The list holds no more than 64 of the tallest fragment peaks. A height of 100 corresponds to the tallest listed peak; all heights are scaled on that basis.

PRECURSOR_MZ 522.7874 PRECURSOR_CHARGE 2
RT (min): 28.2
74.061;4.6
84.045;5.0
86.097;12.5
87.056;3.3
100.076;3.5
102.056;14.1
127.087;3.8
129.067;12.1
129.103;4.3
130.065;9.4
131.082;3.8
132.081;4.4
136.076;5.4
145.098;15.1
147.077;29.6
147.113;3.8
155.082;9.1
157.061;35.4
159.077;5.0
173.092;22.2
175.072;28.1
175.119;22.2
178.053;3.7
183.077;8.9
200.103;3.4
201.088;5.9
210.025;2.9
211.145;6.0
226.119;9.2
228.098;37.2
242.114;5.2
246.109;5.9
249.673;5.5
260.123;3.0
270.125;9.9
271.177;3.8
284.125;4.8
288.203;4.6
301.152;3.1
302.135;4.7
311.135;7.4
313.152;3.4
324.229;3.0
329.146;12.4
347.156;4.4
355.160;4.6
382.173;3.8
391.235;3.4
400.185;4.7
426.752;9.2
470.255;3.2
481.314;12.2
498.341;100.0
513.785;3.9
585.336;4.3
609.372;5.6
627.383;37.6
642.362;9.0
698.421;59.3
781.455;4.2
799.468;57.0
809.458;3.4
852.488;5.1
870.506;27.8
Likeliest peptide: SSATAEPLIR
Confidence in the match: secure
PTMs: none
Formula: C44H77N13O16
Matched intensity: 84%
Source protein: Methylglutaconyl-CoA hydratase (FUG_LOCUS356046, A0A4E9EBS7)
Location: 20-29
Organism: Gibberella zeae
Observed mass: 1043.560 Da
Peptide ends: one end was not made by the enzyme
Order not shown by the fragments: P7-L8
Peak labels: immonium T (74.061), immonium E-H2O (84.045), immonium L/I (86.097), immonium E (102.056), SA-CO internal (131.082), AT-CO internal (145.098), a2 (147.077), AT-H2O internal (155.082), b2-H2O (157.061), SA internal (159.077), AT internal (173.092), b2 (175.072), y1 (175.119), AE-H2O internal (183.077), AE internal (201.088), PL internal (211.145), b3-H2O (228.098), SAT-H2O internal (242.114), b3 (246.109), SAT internal (260.123), y2-NH3 (271.177), TAE-H2O internal (284.125), y2 (288.203), TAE internal (302.135), PLI internal (324.229), b4-H2O (329.146), b4 (347.156), y7-H2O++ (391.235), b5-H2O (400.185), y8-H2O++ (426.752), y4-NH3 (481.314), y4 (498.341), prec-H2O++ (513.785), y5-H2O (609.372), y5 (627.383), y6 (698.421), y7-H2O (781.455), y7 (799.468), y8-H2O (852.488), y8 (870.506)

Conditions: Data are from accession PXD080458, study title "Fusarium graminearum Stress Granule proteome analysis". The origin of the sample is Fusarium graminearum. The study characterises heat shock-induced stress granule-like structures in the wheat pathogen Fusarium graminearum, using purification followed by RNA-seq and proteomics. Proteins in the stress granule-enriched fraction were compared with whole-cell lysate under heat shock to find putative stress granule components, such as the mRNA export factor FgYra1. Sample details: extract: stress granule-enriched fraction. Proteins were subjected to digestion with trypsin. Data were collected on Q Exactive.